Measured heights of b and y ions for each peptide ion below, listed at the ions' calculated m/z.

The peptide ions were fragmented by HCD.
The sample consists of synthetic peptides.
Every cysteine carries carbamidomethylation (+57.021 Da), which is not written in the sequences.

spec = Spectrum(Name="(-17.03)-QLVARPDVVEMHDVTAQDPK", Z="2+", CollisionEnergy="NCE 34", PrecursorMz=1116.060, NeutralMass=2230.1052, ions=[
    (737.361, 100, "b13^2+"),
    (244.166, 86, "y2"),
    (994.481, 41, "b18^2+"),
    (763.410, 29, "b7"),
    (1221.630, 29, "b11"),
    (1090.589, 27, "b10"),
    (786.896, 23, "b14^2+"),
    (1473.715, 21, "b13"),
    (147.113, 13, "y1"),
    (1987.954, 12, "b18"),
    (837.419, 11, "b15^2+"),
    (551.330, 10, "b5"),
    (961.547, 10, "b9"),
    (659.336, 9, "y6"),
    (873.431, 9, "y8"),
    (1358.688, 9, "b12"),
    (558.288, 8, "y5"),
    (359.193, 7, "y3"),
    (679.848, 7, "b12^2+"),
    (872.938, 7, "b16^2+"),
    (324.192, 5, "b3"),
    (758.404, 5, "y7"),
    (862.478, 5, "b8"),
    (936.967, 5, "b17^2+"),
    (1744.869, 3, "b16")
])

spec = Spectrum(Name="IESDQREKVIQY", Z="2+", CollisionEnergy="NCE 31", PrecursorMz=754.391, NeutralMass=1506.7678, ions=[
    (1085.559, 100, "b9"),
    (1198.643, 100, "b10"),
    (243.134, 92, "b2"),
    (310.140, 76, "y2"),
    (543.283, 72, "b9^2+"),
    (986.490, 56, "b8"),
    (663.854, 52, "b11^2+"),
    (599.825, 44, "b10^2+"),
    (633.328, 40, "y10^2+"),
    (532.298, 32, "y8^2+"),
    (1265.648, 32, "y10"),
    (423.224, 24, "y3"),
    (493.749, 20, "b8^2+"),
    (697.849, 20, "y11^2+"),
    (182.081, 16, "y1"),
    (858.395, 16, "b7"),
    (445.193, 12, "b4"),
    (729.353, 12, "b6"),
    (1063.589, 12, "y8"),
    (330.166, 8, "b3"),
    (589.812, 8, "y9^2+"),
    (1394.691, 8, "y11"),
    (1178.616, 4, "y9")
])

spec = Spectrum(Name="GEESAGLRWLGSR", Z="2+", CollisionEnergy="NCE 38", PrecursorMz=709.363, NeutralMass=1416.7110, ions=[
    (187.071, 100, "b2"),
    (551.809, 73, "y10^2+"),
    (616.331, 68, "y11^2+"),
    (175.119, 63, "y1"),
    (618.336, 63, "y5"),
    (319.172, 34, "y3"),
    (432.257, 29, "y4"),
    (800.390, 28, "b8"),
    (316.114, 20, "b3"),
    (1243.607, 16, "b12"),
    (508.293, 14, "y9^2+"),
    (472.775, 12, "y8^2+"),
    (1099.553, 11, "b10"),
    (403.146, 8, "b4"),
    (262.151, 7, "y2"),
    (986.469, 7, "b9"),
    (1156.575, 7, "b11"),
    (444.264, 3, "y7^2+"),
    (474.183, 3, "b5")
])

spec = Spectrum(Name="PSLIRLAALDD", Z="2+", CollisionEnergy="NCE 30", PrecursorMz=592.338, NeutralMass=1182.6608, ions=[
    (249.072, 100, "y2"),
    (822.520, 100, "b8"),
    (525.819, 84, "b10^2+"),
    (935.604, 75, "b9"),
    (1086.615, 68, "y10"),
    (411.763, 57, "b8^2+"),
    (185.092, 45, "b2"),
    (751.482, 42, "b7"),
    (376.245, 31, "b7^2+"),
    (999.583, 31, "y9"),
    (468.305, 26, "b9^2+"),
    (886.499, 26, "y8"),
    (773.415, 25, "y7"),
    (134.045, 18, "y1"),
    (433.193, 16, "y4"),
    (298.176, 12, "b3"),
    (362.156, 9, "y3")
])

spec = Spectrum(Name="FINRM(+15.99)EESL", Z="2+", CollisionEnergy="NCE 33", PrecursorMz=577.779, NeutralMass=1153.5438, ions=[
    (219.134, 100, "y2"),
    (894.399, 98, "y7"),
    (936.424, 65, "b7"),
    (132.102, 64, "y1"),
    (807.382, 43, "b6"),
    (261.160, 34, "b2"),
    (1023.456, 31, "b8"),
    (531.304, 19, "b4"),
    (404.195, 13, "b6^2+"),
    (678.339, 13, "b5"),
    (1007.483, 13, "y8"),
    (780.356, 11, "y6"),
    (468.716, 9, "b7^2+"),
    (512.232, 6, "b8^2+"),
    (339.673, 4, "b5^2+"),
    (375.203, 4, "b3"),
    (266.156, 3, "b4^2+"),
    (348.177, 1, "y3")
])

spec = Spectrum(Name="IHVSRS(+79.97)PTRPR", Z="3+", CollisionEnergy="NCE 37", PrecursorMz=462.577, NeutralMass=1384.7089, ions=[
    (251.150, 100, "b2"),
    (313.690, 76, "y5^2+"),
    (175.119, 28, "y1"),
    (272.172, 27, "y2"),
    (626.373, 20, "y5"),
    (518.756, 12, "y8^2+"),
    (568.290, 11, "y9^2+"),
    (350.219, 9, "b3")
])

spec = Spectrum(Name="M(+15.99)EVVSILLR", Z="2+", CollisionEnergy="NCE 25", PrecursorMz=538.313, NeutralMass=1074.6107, ions=[
    (700.472, 100, "y6"),
    (376.154, 70, "b3"),
    (601.403, 61, "y5"),
    (799.540, 59, "y7"),
    (277.085, 47, "b2"),
    (475.222, 15, "b4"),
    (401.287, 13, "y3"),
    (514.371, 12, "y4"),
    (175.119, 11, "y1"),
    (288.203, 9, "y2"),
    (928.583, 9, "y8"),
    (562.254, 3, "b5")
])

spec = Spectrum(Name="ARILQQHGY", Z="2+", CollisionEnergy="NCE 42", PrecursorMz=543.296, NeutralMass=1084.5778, ions=[
    (710.431, 100, "b6"),
    (582.372, 91, "b5"),
    (454.314, 41, "b4"),
    (376.162, 21, "y3"),
    (228.146, 19, "b2"),
    (341.230, 12, "b3"),
    (182.081, 11, "y1"),
    (291.690, 9, "b5^2+"),
    (424.248, 5, "b7^2+"),
    (239.103, 3, "y2"),
    (452.759, 3, "b8^2+")
])

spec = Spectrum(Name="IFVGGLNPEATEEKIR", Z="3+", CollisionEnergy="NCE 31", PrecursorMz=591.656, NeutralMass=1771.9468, ions=[
    (593.807, 100, "y10^2+"),
    (261.160, 39, "b2"),
    (1186.606, 39, "y10"),
    (175.119, 6, "y1"),
    (707.370, 6, "y13^2+"),
    (756.904, 6, "y14^2+"),
    (474.271, 5, "b5"),
    (587.355, 5, "b6"),
    (650.349, 5, "y11^2+"),
    (288.203, 4, "y2"),
    (360.228, 2, "b3"),
    (536.785, 2, "y9^2+"),
    (830.439, 2, "y15^2+"),
    (417.250, 1, "b4"),
    (678.859, 1, "y12^2+"),
    (1072.563, 1, "y9")
])

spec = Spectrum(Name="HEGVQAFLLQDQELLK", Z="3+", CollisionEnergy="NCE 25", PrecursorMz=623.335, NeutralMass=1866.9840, ions=[
    (873.468, 100, "y7"),
    (882.447, 97, "b8"),
    (769.363, 96, "b7"),
    (986.552, 75, "y8"),
    (622.294, 74, "b6"),
    (745.409, 57, "y6"),
    (385.185, 44, "b7^2+"),
    (441.727, 36, "b8^2+"),
    (493.779, 23, "y8^2+"),
    (311.651, 22, "b6^2+"),
    (1099.636, 22, "y9"),
    (147.113, 16, "y1"),
    (995.531, 16, "b9"),
    (748.362, 14, "b13^2+"),
    (551.257, 13, "b5"),
    (630.382, 13, "y5"),
    (260.197, 12, "y2"),
    (437.237, 12, "y7^2+"),
    (498.269, 10, "b9^2+"),
    (550.322, 9, "y9^2+"),
    (276.132, 6, "b5^2+"),
    (373.281, 6, "y3"),
    (502.324, 6, "y4"),
    (623.856, 5, "y10^2+"),
    (423.199, 4, "b4"),
    (804.904, 4, "b14^2+"),
    (683.841, 3, "b12^2+"),
    (1123.589, 3, "b10"),
    (1246.704, 3, "y10")
])